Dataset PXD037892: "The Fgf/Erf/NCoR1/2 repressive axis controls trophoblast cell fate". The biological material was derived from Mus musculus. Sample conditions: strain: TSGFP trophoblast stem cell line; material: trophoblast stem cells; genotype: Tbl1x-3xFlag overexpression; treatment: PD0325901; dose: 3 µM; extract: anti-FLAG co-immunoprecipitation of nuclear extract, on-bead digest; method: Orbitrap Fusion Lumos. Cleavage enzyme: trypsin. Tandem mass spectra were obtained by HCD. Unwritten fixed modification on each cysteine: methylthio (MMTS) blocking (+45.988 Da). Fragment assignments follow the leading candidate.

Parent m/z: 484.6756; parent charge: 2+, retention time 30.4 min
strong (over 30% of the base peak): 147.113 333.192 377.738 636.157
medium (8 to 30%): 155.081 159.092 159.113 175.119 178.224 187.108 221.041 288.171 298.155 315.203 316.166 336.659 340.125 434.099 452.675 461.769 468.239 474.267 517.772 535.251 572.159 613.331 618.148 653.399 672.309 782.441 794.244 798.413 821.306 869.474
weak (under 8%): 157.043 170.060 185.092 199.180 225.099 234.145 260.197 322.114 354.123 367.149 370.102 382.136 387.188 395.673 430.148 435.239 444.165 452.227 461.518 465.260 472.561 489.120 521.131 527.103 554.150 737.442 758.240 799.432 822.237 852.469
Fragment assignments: y1 (147.113); y2 (333.192); y4 (535.251); y5 (672.309); y5^2 (336.659); y6 (821.306); b3 (434.099); b4 (521.131); b5 (636.157); b6 (822.237); y2-17 (316.166); b3-64 (370.102); b5-64 (572.159); b5-18 (618.148); b6-64 (758.240); a6 (794.244); precursor-64^2 (452.675); int. HSD-18 (322.114); int. HSD (340.125); int. CHSD (489.120); immonium W (159.092)
Assignment: M[Oxidation]CHSDWK - high
Elemental formula: C39H57N11O12S3
Precursor error: +1.7 ppm
Share of listed intensity explained: 52%
Source protein: Collagen alpha-1(I) chain (Col1a1, P11087)
Location: 1253-1259
Protein's organism: Mus musculus
Measured neutral mass: 967.337 Da